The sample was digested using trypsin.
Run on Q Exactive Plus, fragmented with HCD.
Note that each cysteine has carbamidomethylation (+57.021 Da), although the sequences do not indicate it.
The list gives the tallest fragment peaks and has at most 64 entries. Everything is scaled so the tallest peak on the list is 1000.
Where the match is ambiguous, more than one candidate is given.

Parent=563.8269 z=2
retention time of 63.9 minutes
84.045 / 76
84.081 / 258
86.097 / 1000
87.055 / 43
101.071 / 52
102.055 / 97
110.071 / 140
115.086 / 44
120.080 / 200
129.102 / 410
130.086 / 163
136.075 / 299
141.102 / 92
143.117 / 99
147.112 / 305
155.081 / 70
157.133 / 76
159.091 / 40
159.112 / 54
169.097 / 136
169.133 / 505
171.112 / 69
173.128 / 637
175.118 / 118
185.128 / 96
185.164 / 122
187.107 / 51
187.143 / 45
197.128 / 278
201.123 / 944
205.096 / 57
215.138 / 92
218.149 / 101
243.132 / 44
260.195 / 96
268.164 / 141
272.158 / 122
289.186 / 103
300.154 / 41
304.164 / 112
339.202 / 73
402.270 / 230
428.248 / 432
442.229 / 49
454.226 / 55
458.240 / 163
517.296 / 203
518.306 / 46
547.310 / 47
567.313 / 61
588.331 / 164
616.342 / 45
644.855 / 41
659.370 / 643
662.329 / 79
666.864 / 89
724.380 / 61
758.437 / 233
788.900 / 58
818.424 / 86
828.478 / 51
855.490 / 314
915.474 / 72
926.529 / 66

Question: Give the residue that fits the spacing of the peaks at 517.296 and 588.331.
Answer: The separation is 71.035, consistent with alanine (A) at residue mass 71.037.

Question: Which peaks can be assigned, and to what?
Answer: 84.081 = imm K-NH3, 86.097 = imm L/I, 129.102 = y1-H2O, 130.086 = y1-NH3, 141.102 = int(AP-CO), 143.117 = int(VA-CO), 147.112 = y1, 157.133 = int(LA-CO), 169.097 = int(AP), 169.133 = int(PV-CO), 171.112 = int(VA), 173.128 = a2, 185.128 = int(LA), 197.128 = int(PV), 201.123 = b2, 218.149 = y2, 268.164 = int(APV), 272.158 = b3, 289.186 = y3, 300.154 = int(ADL), 339.202 = int(APVA), 402.270 = y4, 428.248 = y9^2, 454.226 = int(PVAAD), 517.296 = y5, 567.313 = int(PVAADL), 588.331 = y6, 659.370 = y7, 758.437 = y8, 855.490 = y9, 926.529 = y10

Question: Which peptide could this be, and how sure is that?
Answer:
1) SLAPVAADLAAK (99%)

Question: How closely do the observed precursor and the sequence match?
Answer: Calculated m/z: 563.8270; error: -0.1 ppm.

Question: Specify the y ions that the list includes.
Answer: y1, y2, y3, y4, y5, y6, y7, y8, y9 and y10.

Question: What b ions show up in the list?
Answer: b2 and b3.

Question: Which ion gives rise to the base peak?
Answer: At m/z 86.097: imm L/I, corresponding to the immonium ion of leucine or isoleucine.